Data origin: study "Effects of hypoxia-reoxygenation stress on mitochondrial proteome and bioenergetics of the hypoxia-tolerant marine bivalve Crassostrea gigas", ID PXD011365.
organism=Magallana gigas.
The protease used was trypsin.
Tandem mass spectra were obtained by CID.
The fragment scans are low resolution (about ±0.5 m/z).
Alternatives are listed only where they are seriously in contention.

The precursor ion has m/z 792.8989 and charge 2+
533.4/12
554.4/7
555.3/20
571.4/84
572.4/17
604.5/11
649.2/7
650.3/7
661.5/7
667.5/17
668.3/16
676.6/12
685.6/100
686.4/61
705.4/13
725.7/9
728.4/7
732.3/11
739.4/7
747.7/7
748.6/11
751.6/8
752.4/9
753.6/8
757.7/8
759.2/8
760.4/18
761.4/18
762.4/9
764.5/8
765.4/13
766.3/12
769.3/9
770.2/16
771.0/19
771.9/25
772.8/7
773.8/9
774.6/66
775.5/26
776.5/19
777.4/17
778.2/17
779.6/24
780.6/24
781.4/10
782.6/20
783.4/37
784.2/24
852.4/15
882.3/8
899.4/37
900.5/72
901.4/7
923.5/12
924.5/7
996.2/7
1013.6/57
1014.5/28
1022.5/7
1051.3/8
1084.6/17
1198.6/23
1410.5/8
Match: TGEVNALDVDPEAVR
Assignment confidence: secure
Molecular formula: C66H109N19O26
Theoretical neutral mass: 1583.7791 Da
Error: +2.6 ppm
Matched intensity: 42%
Bond coverage: 6 of 14
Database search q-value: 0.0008
Precursor neutral mass: 1583.783 Da
Annotation: y5 = 571.4, y6 +D = 686.4, y8 +DV = 900.5, y9 +L = 1013.6, y10 +A = 1084.6, y11 +N = 1198.6, b7 = 685.6, b9 +DV = 899.4, b6-NH3 = 555.3, b7-H2O = 667.5, prec-H2O++ = 784.2, y8 M+1 = 901.4